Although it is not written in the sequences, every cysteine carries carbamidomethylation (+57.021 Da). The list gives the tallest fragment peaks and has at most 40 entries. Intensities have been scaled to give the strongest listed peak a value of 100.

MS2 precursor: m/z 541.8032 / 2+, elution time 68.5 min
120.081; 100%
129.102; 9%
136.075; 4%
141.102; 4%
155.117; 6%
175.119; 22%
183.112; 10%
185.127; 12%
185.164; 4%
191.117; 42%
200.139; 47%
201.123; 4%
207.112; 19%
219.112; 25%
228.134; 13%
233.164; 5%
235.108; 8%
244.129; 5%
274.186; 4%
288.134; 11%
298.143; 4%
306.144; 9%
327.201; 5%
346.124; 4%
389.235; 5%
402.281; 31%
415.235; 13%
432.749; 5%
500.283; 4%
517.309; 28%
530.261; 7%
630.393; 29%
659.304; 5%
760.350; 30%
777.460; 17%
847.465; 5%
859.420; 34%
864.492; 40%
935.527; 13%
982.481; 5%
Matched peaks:
175.119 y1
274.186 y2
402.281 y3
517.309 y4
630.393 y5
777.460 y6
389.235 y6 2+
864.492 y7
432.749 y7 2+
935.527 y8
219.112 b2
306.144 b3
500.283 y4-NH3
847.465 y7-NH3
288.134 b3-H2O
191.117 a2
207.112 SF-CO internal
235.108 SF internal
244.129 DK internal
120.081 F immonium
Leading candidate: FASFIDKVR
Probability correct: 0.85
Competing matches: FASFIN[+0.9840]KVR (prob. 0.05)
Modified residues: none
Calculated mass: 1081.5920 Da
Precursor error: -0.2 ppm
Explained intensity: 65%
Cleavages seen: 8 of 8
Observed mass: 1081.592 Da
Residues the ladder does not order: none

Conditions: Organism(s): Homo sapiens. Conditions of this sample: material: breast tumour tissue (FFPE) spiked with super-SILAC mix. Proteins were digested with trypsin. The fragments were produced by HCD.